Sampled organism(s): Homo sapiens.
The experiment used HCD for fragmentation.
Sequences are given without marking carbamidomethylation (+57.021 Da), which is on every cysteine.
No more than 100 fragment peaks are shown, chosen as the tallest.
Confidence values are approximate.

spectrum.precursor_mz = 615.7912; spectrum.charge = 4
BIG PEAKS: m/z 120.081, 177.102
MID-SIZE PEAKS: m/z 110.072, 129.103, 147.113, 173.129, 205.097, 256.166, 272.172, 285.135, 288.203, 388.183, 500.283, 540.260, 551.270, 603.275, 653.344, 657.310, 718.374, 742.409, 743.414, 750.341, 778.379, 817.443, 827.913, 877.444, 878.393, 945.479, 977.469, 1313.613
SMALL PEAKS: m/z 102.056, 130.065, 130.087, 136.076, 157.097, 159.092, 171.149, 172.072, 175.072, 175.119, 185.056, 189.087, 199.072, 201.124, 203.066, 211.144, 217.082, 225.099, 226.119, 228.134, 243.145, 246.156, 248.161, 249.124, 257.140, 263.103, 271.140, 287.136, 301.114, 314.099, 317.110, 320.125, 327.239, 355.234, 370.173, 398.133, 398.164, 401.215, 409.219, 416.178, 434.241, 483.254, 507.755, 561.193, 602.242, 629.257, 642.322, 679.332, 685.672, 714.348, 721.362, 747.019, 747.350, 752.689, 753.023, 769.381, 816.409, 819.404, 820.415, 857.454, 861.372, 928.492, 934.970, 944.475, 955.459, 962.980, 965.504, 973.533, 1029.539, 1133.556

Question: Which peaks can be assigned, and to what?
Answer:
  177.102 a2+
  120.081 F immonium
  205.097 b2+
  129.103 y1-H2O+
  827.913 y15++
  877.444 y8+
  1313.613 y12+
  657.310 y12++
  110.072 H immonium
  147.113 y1+
  778.379 y14++
  551.270 y10++
  753.023 y21+++ 13C
  962.980 y18++
  248.161 y2+
  320.125 b3+
  434.241 y3+
  159.092 W immonium
  714.348 y20+++
  642.322 y18+++
  102.056 E immonium
  752.689 y21+++
  130.087 y1-NH3+
  820.415 y7+
  721.362 y13++
  507.755 y9++
  271.140 int(GNV)
  301.114 int(EGN)
  819.404 y15-NH3++

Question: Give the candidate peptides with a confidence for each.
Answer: GFDSEGNVVNKPDSHGGSLEWTK
Probability: 99%
Also possible: n/a

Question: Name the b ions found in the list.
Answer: b2 and b3.

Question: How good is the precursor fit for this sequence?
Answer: The mass error is +0.1 ppm, as the calculated m/z is 615.7911.

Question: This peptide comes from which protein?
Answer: GTP-binding protein 1 (GTPBP1, O00178), residues 217 to 239.